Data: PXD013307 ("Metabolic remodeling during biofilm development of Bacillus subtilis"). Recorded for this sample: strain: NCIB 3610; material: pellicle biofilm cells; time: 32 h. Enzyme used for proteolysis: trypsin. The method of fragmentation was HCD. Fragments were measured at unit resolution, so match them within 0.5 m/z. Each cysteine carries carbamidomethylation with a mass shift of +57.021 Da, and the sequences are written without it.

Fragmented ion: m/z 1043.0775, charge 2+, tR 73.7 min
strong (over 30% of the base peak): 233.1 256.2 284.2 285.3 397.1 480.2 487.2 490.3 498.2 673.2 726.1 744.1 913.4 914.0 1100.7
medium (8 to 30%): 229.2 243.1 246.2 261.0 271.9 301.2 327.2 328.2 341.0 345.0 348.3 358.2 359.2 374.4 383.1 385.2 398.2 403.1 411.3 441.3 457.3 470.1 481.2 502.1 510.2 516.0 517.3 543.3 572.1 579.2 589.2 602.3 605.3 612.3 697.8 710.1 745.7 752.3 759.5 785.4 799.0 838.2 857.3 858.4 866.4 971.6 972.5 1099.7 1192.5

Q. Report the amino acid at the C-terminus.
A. Lysine [K].

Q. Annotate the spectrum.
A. 487.2 -> y(4), 602.3 -> y(5), 673.2 -> y(6), 744.1 -> y(7), 971.6 -> y(9), 1099.7 -> y(10), 913.4 -> y(16)(2+), 261.0 -> b(2), 358.2 -> b(3), 470.1 -> y(4)-NH3, 233.1 -> a(2), 516.0 -> a(4), 243.1 -> b(2)-H2O or y(2)-NH3, 857.3 -> y(8) or b(7)

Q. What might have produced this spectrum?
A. {"LFPWLTVEQNIAADLNLK": "99%"}

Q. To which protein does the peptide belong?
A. Aliphatic sulfonates import ATP-binding protein SsuB (ssuB, P97027), residues 86 to 103.

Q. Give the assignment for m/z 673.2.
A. m/z 673.2 is assigned as y(6), that is, the last 6 residues (ADLNLK), charge 1+.

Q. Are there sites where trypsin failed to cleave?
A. None were missed.

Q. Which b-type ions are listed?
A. b2 and b3.